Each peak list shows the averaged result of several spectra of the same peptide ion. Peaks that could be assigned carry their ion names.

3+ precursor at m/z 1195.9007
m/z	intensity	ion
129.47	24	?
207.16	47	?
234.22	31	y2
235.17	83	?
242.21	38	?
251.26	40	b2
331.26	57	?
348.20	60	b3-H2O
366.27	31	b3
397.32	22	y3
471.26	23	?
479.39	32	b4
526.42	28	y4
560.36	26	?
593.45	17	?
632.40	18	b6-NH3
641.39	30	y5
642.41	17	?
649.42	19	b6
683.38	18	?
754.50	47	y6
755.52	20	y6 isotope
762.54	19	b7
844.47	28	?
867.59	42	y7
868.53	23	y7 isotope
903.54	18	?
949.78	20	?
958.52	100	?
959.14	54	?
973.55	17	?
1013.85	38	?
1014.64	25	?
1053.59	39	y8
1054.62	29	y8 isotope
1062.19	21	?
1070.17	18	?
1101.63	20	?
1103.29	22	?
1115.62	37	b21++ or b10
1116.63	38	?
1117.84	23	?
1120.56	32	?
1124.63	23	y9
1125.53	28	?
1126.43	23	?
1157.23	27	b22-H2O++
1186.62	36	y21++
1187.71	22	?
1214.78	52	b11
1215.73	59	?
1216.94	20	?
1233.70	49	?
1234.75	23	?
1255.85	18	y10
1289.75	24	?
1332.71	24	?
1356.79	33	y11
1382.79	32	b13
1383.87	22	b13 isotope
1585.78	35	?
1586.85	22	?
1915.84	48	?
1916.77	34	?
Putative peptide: IHDLIGIHTDVPAPDM(+15.99)GTN(+0.98)SQTMAWILDEYSK
Est. probability: 50%
Next best: IHDLIGIHTDVPAPDM(+15.99)GTNSQ(+0.98)TMAWILDEYSK, 45%
Too few site-determining ions to place the modification firmly.

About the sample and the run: Sample species: Zea mays. Fragmentation was carried out by HCD. Fragment tolerance: 0.5 m/z.